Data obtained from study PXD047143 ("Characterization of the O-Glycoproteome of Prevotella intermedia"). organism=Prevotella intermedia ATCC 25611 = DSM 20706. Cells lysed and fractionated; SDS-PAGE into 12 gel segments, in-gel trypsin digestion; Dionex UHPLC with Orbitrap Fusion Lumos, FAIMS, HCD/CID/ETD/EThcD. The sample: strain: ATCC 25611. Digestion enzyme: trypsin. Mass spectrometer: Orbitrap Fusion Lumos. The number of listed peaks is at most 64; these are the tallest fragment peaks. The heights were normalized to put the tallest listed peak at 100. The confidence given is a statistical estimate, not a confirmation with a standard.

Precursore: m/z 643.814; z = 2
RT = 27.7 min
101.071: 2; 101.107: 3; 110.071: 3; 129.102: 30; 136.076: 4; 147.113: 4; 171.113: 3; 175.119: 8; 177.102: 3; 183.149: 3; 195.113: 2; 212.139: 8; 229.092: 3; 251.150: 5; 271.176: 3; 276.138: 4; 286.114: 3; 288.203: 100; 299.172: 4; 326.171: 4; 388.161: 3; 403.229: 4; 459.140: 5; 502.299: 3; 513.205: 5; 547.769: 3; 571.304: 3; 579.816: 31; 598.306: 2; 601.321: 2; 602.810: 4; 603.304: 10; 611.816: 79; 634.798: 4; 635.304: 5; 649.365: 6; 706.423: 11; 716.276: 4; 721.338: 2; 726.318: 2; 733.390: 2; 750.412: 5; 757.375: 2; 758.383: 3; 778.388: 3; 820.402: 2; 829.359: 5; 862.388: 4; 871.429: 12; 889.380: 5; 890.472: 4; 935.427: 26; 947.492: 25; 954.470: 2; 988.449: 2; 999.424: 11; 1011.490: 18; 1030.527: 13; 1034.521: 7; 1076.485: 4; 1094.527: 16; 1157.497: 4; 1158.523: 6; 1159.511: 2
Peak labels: 288.203 (y2); 611.816 (precursor-CH4SO^2); 935.427 (b9-CH4SO); 947.492 (y9-CH4SO); 1011.490 (y9); 1094.527 (y10-CH4SO); 999.424 (b9); 175.119 (y1); 212.139 (b2-CH4SO); 1158.523 (y10); 649.365 (y5); 635.304 (precursor-NH3^2); 750.412 (y6); 403.229 (y3); 276.138 (b2); 890.472 (y8-CH4SO); 271.176 (y2-NH3); 101.107 (a1); 502.299 (y4); 721.338 (b7-CH4SO); 733.390 (y6-NH3); 954.470 (y8); 820.402 (b8-CH4SO)
Shortlist:
  KM(ox)GGM(ox)TFVDLR | 0.99
Intensity explained: 60%
Backbone bonds with an ion: 9 of 10
Order not fixed by the main ion series: G4-M5